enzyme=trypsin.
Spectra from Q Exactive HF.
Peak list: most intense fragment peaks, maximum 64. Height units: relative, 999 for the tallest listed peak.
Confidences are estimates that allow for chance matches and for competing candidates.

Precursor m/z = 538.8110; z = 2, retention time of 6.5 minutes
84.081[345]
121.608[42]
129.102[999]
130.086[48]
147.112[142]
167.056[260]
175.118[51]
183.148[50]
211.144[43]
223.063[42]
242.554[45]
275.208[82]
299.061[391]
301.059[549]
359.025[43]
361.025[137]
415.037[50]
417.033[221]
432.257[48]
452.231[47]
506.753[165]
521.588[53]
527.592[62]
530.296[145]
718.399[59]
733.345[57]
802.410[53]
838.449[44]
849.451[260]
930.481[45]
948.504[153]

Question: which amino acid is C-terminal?
K, that is, lysine.

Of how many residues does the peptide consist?
Number of residues: 9.

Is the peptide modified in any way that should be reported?
No, nothing to report.

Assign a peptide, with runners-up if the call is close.
1. KVMSQEVKK (prob. 99%)

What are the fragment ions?
| m/z | ion |
|---|---|
| 84.08 | immonium K-NH3 |
| 129.10 | y1-H2O |
| 130.09 | y1-NH3 |
| 147.11 | y1 |
| 211.14 | b2-NH3 |
| 275.21 | y2 |
| 530.30 | precursor-NH3++ |
| 718.40 | y6 |
| 802.41 | b7 |
| 849.45 | y7 |
| 948.50 | y8 |

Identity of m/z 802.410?
m/z: 802.410 | Ion: b7 | Description: the first 7 residues (KVMSQEV), charge 1+

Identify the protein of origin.
Moesin/ezrin/radixin homolog 1 (A0A7M7QC35), residues 67 to 75; number of other genes with the same peptide: 2.